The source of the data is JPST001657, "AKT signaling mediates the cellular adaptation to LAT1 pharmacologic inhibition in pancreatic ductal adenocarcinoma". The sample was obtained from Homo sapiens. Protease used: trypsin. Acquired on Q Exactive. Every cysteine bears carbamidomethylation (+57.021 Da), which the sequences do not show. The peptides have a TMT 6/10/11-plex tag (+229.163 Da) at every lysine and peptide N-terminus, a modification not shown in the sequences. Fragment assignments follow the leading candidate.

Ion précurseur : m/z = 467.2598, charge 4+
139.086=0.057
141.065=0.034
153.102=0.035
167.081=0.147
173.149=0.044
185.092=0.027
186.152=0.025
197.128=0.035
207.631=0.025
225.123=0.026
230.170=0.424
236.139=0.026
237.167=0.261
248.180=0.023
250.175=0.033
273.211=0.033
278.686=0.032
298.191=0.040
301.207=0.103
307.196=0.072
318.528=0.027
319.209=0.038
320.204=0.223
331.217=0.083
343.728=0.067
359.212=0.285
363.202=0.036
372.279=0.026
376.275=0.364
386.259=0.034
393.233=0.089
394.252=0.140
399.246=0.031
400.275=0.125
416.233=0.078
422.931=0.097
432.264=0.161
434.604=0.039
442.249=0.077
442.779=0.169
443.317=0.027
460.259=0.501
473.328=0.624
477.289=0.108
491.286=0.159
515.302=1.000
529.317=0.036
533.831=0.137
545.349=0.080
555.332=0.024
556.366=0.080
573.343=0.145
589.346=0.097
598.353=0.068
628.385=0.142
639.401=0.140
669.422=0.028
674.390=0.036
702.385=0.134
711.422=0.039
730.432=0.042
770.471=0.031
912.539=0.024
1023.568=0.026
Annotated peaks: 376.28 [y1]; 473.33 [y2]; 237.17 [y2^2]; 343.73 [y4^2]; 394.25 [y5^2]; 442.78 [y6^2]; 359.21 [b1]; 460.26 [b2]; 573.34 [b3]; 702.39 [b4]; 669.42 [y4-NH3]; 770.47 [y5-NH3]; 477.29 [y7-H3PO4^2]; 533.83 [y8-H3PO4^2]; 598.35 [y9-H3PO4^2]; 442.25 [b2-H2O]; 555.33 [b3-H2O]; 331.22 [a1]; 432.26 [a2]; 545.35 [a3]; 674.39 [a4]; 230.17 [cleaved tag]
Top candidate: ETIELS[+79.9663]PTGRPK
Match probability: 0.99
Alternatives: none close
Modified residues: phosphorylation on S6 | Formula: C73[13C]8H139N18[15N]2O27P | Precursor error: +1.9 ppm | Intensity explained: 53% | Cleavages seen: 9 of 11 | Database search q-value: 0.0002 | Protein match: Lymphoid-specific helicase (HELLS, Q9NRZ9) | Observed mass: 1865.010 Da